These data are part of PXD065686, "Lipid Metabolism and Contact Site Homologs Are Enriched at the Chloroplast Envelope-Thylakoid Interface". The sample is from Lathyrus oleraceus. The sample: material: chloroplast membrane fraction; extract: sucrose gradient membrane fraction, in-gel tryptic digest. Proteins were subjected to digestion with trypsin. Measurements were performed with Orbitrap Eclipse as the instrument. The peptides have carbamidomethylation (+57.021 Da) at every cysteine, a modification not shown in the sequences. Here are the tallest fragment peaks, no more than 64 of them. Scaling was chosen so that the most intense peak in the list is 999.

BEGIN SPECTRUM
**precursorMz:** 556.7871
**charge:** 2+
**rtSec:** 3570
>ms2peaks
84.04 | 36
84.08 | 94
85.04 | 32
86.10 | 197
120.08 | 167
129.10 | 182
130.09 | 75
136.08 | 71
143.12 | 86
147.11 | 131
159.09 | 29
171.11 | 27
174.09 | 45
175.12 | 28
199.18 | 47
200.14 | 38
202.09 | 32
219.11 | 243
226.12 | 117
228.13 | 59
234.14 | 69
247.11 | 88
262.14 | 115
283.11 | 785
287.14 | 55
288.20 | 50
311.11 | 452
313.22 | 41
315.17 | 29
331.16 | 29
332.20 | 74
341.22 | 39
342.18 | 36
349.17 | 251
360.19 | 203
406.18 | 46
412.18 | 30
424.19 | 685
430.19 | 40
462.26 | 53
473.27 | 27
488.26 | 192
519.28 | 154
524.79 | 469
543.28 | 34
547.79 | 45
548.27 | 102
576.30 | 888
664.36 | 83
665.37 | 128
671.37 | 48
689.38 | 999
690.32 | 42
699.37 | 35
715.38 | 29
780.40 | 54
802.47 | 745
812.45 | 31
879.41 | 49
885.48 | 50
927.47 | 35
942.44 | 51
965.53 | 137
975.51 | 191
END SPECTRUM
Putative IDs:
- M(ox)YLLGGLSDK	0.99
Modifications: oxidation on M1 | Elemental formula: C49H81N11O16S | Precursor mass error: +1.2 ppm | Bonds covered: 9 of 9 | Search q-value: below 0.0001 | Protein's organism: Pisum sativum | Measured neutral mass: 1111.560 Da | Order not fixed by the main ion series: none
Explained peaks:
* 147.11 = y1+
* 262.14 = y2+
* 349.17 = y3+
* 462.26 = y4+
* 519.28 = y5+
* 576.30 = y6+
* 689.38 = y7+
* 802.47 = y8+
* 965.53 = y9+
* 311.11 = b2+
* 424.19 = b3+
* 129.10 = y1-H2O+
* 130.09 = y1-NH3+
* 331.16 = y3-H2O+
* 671.37 = y7-H2O+
* 247.11 = b2-CH4SO+
* 360.19 = b3-CH4SO+
* 406.18 = b3-H2O+
* 473.27 = b4-CH4SO+
* 283.11 = a2+
* 524.79 = precursor-CH4SO++
* 547.79 = precursor-H2O++
* 548.27 = precursor-NH3++
* 143.12 = internal-LG-CO
* 171.11 = internal-LG
* 228.13 = internal-LGG
* 315.17 = internal-GGLS
* 341.22 = internal-LLGG
* 84.08 = immonium K-NH3
* 86.10 = immonium L/I
* 136.08 = immonium Y